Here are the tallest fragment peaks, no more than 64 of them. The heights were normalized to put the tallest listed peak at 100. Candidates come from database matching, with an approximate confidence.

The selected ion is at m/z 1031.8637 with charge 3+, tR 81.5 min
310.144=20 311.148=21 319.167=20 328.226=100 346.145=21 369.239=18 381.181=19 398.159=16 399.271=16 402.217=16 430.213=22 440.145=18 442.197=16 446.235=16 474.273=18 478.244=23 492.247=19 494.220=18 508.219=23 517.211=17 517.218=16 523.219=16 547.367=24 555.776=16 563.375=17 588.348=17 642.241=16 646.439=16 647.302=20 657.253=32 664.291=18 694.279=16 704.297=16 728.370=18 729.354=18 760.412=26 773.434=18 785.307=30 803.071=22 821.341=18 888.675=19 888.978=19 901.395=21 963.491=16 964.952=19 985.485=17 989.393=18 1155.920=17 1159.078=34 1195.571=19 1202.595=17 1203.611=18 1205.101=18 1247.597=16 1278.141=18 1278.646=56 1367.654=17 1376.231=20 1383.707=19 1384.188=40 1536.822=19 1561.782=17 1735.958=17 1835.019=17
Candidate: DPPM(ox)EAAGFTAQVIILNHPGQISAGYAPVL, uncertain, 60%; other, uncertain, 40%
Precursor neutral mass: 3092.569 Da
Assignments: b3 (310.14), y3 (328.23), b6 (657.25), b7-CH4SO (664.29), y15-NH3++ (760.41), b8 (785.31), b22++ (1159.08), b23++ (1202.60), b27++ (1383.71), y27-NH3++ (1384.19), y15 (1536.82)

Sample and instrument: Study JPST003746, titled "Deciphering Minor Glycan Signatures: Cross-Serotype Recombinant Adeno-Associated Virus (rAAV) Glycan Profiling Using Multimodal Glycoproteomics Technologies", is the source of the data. Conditions of this sample: organism: adeno-associated virus (recombinant vector); strain: AAV serotype 5; material: purified recombinant AAV vector preparation. Digestion: Asp-N. These spectra were measured on timsTOF fleX MALDI-2.